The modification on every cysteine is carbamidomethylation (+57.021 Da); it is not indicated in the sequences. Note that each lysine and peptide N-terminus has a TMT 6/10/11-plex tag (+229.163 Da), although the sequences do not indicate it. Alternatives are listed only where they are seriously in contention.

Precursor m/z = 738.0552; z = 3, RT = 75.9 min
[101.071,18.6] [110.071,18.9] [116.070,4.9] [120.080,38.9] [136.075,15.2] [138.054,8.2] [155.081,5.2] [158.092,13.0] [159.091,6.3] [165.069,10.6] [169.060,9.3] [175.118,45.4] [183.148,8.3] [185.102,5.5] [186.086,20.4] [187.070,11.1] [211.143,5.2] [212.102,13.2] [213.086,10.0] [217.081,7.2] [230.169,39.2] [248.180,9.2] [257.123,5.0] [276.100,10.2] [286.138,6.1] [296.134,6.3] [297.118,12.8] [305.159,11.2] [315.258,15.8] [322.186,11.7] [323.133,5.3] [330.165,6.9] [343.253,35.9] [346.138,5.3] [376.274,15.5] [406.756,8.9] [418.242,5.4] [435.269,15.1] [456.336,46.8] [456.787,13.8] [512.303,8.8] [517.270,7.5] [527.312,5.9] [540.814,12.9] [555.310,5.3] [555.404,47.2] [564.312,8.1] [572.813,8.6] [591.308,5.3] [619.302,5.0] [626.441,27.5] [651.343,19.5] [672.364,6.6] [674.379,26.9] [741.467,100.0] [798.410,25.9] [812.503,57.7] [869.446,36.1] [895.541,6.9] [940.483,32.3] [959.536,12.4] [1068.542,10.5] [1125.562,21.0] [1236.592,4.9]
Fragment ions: 101.07: imm(Q), 120.08: imm(F), 158.09: y1-17, 175.12: y1, 186.09: int QG, 187.07: int AD, 217.08: int SE, 230.17: intact tag, 257.12: int GQA, 276.10: int M[+15.9949]Q, 286.14: int VAD, 305.16: y2-17, 315.26: a1, 322.19: y2, 330.17: int SEL, 343.25: b1, 418.24: y3-17, 435.27: y3, 456.34: b2, 555.40: b3, 564.31: y4, 626.44: b4, 651.34: y5, 741.47: b5, 798.41: y6, 812.50: b6, 869.45: y7, 895.54: b7-64, 940.48: y8, 959.54: b7, 1068.54: y9, 1125.56: y10, 1236.59: y11-17
Proposed sequence: IIVADAM[+15.9949]QGQAAFSELFR 99%
Modifications: oxidation on M7; Bonds covered: 17 of 17; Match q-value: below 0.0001; From protein: E3 ubiquitin-protein ligase RNF213 (Rnf213, E9Q555); Residues: 2741-2758; Protein's organism: Mus musculus; Measured neutral mass: 2211.144 Da; Stretches of unproven order: none

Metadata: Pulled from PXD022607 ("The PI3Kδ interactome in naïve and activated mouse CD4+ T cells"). The sample derives from Mus musculus. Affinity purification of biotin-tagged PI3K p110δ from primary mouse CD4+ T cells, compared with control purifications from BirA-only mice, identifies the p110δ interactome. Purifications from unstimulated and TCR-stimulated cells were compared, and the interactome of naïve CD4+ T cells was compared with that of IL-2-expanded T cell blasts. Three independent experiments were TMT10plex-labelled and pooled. Sample conditions: material: CD4+ T cell blasts; extract: streptavidin affinity purification; mixed: p110δ-AviTag vs control pull-down, unstimulated vs TCR-stimulated. Peptides were produced with trypsin as the protease. Instrument: Q Exactive Plus (fragmentation by HCD).